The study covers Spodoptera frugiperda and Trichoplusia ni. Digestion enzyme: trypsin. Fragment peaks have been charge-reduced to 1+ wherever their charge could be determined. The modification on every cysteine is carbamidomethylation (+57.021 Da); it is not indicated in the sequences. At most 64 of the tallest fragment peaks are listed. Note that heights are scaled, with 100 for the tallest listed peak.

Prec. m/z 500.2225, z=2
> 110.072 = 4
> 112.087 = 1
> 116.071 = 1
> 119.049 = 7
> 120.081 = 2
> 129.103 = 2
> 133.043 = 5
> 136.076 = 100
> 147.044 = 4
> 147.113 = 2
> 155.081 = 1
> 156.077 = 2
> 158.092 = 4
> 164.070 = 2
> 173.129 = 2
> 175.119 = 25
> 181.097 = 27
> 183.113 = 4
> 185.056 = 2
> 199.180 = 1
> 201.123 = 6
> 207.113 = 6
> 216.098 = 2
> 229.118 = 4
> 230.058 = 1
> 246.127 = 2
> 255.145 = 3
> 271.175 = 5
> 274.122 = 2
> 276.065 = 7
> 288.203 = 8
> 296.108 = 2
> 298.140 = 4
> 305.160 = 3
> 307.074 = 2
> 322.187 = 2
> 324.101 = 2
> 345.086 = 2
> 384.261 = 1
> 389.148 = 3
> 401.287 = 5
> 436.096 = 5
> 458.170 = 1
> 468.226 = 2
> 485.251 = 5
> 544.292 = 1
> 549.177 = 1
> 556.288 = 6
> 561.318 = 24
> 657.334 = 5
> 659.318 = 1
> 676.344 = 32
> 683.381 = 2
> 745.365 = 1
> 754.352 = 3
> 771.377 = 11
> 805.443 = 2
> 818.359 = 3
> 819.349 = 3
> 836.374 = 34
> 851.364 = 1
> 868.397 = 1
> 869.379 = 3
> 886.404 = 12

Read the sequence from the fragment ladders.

Since the precursor at m/z 500.2225 has charge 2+, its neutral mass is 998.430 Da.

The y-ion series, read from the C-terminus, with a start of 19.018 (water plus a proton):
y1 175.119: +156.101 = R
y2 288.203: +113.084 = L/I
y3 401.287: +113.084 = L/I
y4 561.318: +160.031 = C(+57.02)
y5 676.344: +115.026 = D
y6 836.374: +160.030 = C(+57.02)
From the last y ion to the whole peptide (MH+): 163.06 = Y

It matches YCDCLLR, which is 998.431 Da by calculation. Caveat: nothing in these steps tells L from I.

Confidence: firm, 99%
Peak identities:
ion	m/z
y1	175.119
y2	288.203
y3	401.287
y4	561.318
y5	676.344
y6	836.374
b2	324.101
y1-NH3	158.092
y2-NH3	271.175
y3-NH3	384.261
y4-NH3	544.292
y5-NH3	659.318
y6-H2O	818.359
y6-NH3	819.349
a2	296.108
int(CL-CO)	246.127
int(CL)	274.122
int(CD)	276.065
int(DCL)	389.148
int(CDC)	436.096
int(CDCL)	549.177
imm. R-NH3	112.087
imm. C(cam)	133.043
imm. Y	136.076